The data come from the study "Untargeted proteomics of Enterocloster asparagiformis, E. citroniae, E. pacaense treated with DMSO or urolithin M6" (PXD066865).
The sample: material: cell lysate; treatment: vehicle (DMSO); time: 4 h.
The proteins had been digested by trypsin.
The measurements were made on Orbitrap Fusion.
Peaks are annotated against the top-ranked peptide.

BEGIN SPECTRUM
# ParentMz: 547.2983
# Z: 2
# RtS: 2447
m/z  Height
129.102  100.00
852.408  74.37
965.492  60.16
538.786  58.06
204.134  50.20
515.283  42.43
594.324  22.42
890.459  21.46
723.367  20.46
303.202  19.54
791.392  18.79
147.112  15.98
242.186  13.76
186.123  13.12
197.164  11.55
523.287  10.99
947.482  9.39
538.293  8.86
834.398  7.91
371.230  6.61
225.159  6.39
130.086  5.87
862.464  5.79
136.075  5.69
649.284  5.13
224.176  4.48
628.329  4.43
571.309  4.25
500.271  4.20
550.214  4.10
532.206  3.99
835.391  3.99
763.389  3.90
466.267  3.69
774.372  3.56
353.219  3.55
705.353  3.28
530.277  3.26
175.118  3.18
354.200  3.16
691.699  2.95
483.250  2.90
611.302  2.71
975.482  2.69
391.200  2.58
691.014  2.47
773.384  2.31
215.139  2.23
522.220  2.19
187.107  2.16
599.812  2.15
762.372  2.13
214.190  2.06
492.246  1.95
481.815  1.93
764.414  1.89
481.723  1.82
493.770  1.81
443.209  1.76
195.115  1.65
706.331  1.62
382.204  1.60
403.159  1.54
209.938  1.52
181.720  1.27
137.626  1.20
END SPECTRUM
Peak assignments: 147.11 [y1+ +K]; 204.13 [y2+ +G]; 303.20 [y3+ +V]; 466.27 [y4+ +Y]; 523.29 [y5+ +G]; 594.32 [y6+ +A]; 723.37 [y7+ +E]; 852.41 [y8+ +E]; 965.49 [y9+ +L]; 483.25 [y9++]; 242.19 [b2+ +KL]; 371.23 [b3+ +E]; 500.27 [b4+ +E]; 571.31 [b5+ +A]; 628.33 [b6+ +G]; 791.39 [b7+ +Y]; 890.46 [b8+ +V]; 947.48 [b9+ +G]; 129.10 [y1-H2O+]; 130.09 [y1-NH3+]; 186.12 [y2-H2O+]; 187.11 [y2-NH3+]; 705.35 [y7-H2O+]; 834.40 [y8-H2O+]; 224.18 [b2-H2O+]; 225.16 [b2-NH3+]; 353.22 [b3-H2O+]; 354.20 [b3-NH3+]; 611.30 [b6-NH3+]; 773.38 [b7-H2O+]; 774.37 [b7-NH3+]; 214.19 [a2+]; 862.46 [a8+]; 538.29 [prec-H2O++]; 538.79 [prec-NH3++]; 391.20 [int AGYV]; 136.08 [imm. Y]
Putative IDs:
- KLEEAGYVGK, probability 99%
Modified residues: none
Formula: C49H80N12O16
Precursor mass error: +0.5 ppm
Bonds covered: 9 of 9
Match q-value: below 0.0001
Observed mass: 1092.582 Da